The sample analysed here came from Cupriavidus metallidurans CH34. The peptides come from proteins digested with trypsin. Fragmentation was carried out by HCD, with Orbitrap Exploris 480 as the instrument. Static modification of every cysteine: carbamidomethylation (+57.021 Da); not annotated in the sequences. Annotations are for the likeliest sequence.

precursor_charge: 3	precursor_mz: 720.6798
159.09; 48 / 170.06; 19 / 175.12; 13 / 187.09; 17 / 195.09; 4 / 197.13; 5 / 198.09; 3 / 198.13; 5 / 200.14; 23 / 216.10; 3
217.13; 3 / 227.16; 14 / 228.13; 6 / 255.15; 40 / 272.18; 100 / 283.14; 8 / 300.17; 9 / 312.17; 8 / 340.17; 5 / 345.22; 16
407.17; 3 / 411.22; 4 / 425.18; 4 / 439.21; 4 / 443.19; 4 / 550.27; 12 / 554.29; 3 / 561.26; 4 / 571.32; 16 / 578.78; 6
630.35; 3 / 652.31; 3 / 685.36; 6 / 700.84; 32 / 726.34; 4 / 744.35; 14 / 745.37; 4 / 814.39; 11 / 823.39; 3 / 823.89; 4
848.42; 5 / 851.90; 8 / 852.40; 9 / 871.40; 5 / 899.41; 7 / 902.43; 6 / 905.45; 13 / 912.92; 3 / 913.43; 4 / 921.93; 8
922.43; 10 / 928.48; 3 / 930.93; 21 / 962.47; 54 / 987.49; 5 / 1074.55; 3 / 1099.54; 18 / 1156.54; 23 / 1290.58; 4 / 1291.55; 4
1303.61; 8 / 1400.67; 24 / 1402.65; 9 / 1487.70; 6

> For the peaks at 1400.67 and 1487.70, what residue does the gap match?
The distance between the peaks is 87.03, which fits the residue mass of serine (S), 87.03.

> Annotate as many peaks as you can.
y1 +R 175.12; y3 +GI 345.22; y5 +PE 571.32; y6 +N 685.36; y7 +Y 848.42; y8 +G 905.45; y9 +G 962.47; y10 +H 1099.54; y10++ 550.27; y11 +G 1156.54; y11++ 578.78; y12 +F 1303.61; y12++ 652.31; y13 +P 1400.67; y13++ 700.84; y14 +S 1487.70; y14++ 744.35; y16++ +GT 823.39; y17++ +G 851.90; y18++ +T 902.43; y19++ +G 930.93; y20++ +I 987.49; b2 +WI 300.17; y5-NH3 554.29; y16-H2O++ 814.39; y19-H2O++ 921.93; y19-NH3++ 922.43; b18-H2O++ 899.41; a2 272.18; int GH 195.09; int GTG-H2O 198.09; int GTG 216.10; int PFGH 439.21; Imm-W 159.09; y16++ 13C 823.89; y17++ 13C 852.40

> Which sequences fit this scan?
WIGTGGTSPFGHGGYNPEGIR, secure, 99%

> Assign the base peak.
That peak, m/z 272.18, is a2: the first 2 residues (WI), charge 1+, minus CO.

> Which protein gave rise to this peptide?
VWA domain-containing protein (Rmet_0984, Q1LPQ6), residues 130 to 150.